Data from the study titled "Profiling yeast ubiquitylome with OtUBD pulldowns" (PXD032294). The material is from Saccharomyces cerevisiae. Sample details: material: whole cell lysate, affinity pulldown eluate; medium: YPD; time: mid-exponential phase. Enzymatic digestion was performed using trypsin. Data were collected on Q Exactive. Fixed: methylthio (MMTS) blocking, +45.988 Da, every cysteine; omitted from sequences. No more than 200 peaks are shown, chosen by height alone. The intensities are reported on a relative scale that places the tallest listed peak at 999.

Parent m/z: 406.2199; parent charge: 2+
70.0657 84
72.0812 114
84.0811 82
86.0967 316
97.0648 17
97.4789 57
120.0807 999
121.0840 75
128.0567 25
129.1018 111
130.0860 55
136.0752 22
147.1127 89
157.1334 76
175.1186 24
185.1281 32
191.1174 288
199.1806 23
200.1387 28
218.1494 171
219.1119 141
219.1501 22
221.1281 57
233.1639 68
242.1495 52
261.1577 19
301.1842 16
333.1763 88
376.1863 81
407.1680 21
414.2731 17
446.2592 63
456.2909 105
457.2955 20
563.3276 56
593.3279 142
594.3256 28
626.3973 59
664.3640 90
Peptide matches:
#1 FAFLDAK (confidence 0.99)
Modified residues: none
Molecular formula: C40H58N8O10
Calculated mass: 810.4276 Da
Explained intensity: 77%
Backbone bonds with an ion: 6 of 6
Taxon: Saccharomyces cerevisiae
Precursor neutral mass: 810.425 Da
Stretches of unproven order: none
What each peak is: 84.0811 imm K-NH3, 86.0967 imm L/I, 120.0807 imm F, 121.0840 imm F M+1, 129.1018 y1-H2O, 130.0860 y1-NH3, 147.1127 y1, 191.1174 a2, 200.1387 y2-H2O, 218.1494 y2, 219.1119 b2, 219.1501 y2 M+1, 233.1639 internal FL-CO, 261.1577 internal FL, 333.1763 y3, 376.1863 internal FLD, 446.2592 y4, 593.3279 y5, 594.3256 y5 M+1, 664.3640 y6